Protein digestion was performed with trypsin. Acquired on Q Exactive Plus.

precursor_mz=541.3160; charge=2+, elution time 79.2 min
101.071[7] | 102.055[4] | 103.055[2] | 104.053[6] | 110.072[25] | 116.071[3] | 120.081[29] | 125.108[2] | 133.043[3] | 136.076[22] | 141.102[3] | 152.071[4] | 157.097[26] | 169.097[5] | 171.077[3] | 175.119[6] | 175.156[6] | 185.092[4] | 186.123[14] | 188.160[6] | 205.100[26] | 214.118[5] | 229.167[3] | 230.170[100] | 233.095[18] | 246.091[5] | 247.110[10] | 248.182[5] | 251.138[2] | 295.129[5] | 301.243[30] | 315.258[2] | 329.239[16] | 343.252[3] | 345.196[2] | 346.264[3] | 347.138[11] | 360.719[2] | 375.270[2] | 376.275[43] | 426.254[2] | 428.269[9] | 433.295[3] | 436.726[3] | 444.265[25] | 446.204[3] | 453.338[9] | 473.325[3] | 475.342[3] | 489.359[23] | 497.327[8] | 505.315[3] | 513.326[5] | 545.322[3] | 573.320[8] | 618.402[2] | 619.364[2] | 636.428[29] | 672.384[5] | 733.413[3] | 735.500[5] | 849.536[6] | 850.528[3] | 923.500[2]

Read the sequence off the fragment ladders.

Precursor record: m/z 541.3160 | charge 2+ | neutral mass 1080.617 Da.

y ions: C-terminus first, starting mass water plus a proton (19.018):
y1 376.275: +357.257 = K(+229.16)
y2 489.359: +113.084 = L/I
y3 636.428: +147.069 = F
y4 735.500: +99.072 = V
y5 849.536: +114.036 = N
MH+ exceeds the last y ion by 232.09, corresponding to perhaps M + T (order unknown)

For the b series, read from the N-terminus and start from a proton (1.007):
b2 233.095: +232.088 = perhaps M + T (order unknown)
b3 347.138: +114.043 = N
b4 446.204: +99.066 = V
Gap between the last b ion and the whole peptide (MH+, less water): 617.41 = residues left unassigned

Result: (232.088 Da)NVFLK(+229.16), incomplete where a mass is shown. I and L are not distinguished.

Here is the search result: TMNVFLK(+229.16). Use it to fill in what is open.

232.088: TM, 232.088 by calculation
Its calculated mass is 1080.620 Da, and the precursor gives 1080.617.

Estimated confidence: high
Peak identities:
m/z 230.170: whole tag
m/z 376.275: y1
m/z 120.081: F immonium
m/z 636.428: y3
m/z 205.100: a2
m/z 489.359: y2
m/z 233.095: b2
m/z 347.138: b3
m/z 104.053: M immonium
m/z 849.536: y5
m/z 735.500: y4
m/z 446.204: b4